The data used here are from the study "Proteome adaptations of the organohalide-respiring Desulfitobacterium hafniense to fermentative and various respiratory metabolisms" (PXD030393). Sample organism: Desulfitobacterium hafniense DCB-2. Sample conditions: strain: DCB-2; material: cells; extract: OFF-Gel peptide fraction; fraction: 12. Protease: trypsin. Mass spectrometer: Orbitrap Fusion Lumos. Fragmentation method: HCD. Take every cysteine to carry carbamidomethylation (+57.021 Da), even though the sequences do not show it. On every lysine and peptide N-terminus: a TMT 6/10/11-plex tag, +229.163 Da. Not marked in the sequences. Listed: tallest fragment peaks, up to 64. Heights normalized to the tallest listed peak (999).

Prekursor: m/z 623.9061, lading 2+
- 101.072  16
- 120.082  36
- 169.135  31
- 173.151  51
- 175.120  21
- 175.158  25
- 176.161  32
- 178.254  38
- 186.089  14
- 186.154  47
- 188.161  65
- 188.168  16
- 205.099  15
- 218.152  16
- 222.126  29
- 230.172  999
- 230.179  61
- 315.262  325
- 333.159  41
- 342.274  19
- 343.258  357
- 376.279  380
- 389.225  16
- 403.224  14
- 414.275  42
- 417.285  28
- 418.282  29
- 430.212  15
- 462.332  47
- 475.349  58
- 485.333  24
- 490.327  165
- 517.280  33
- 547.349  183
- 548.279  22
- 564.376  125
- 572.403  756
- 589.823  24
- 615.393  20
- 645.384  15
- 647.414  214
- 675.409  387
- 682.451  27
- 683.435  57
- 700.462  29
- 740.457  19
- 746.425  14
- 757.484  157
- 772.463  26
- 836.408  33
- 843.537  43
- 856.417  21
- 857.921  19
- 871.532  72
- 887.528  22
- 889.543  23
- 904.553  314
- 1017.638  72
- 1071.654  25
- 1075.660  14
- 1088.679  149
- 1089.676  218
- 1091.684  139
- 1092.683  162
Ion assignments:
y1 +K 376.279
y2 +V 475.349
y3 +P 572.403
y6 +QGF 904.553
b1 +L 343.258
b4 +QGF 675.409
b5 +P 772.463
b6 +V 871.532
y6-NH3 887.528
a1 315.262
a4 647.414
a6 843.537
parent-NH3++ 615.393
int QG 186.089
int GF 205.099
int QGF 333.159
int QGFP 430.212
immonium Q 101.072
immonium F 120.082
tag ion 230.172
Sequences that fit:
* LQGFPVK (0.55)
Neutral mass: 1245.798 Da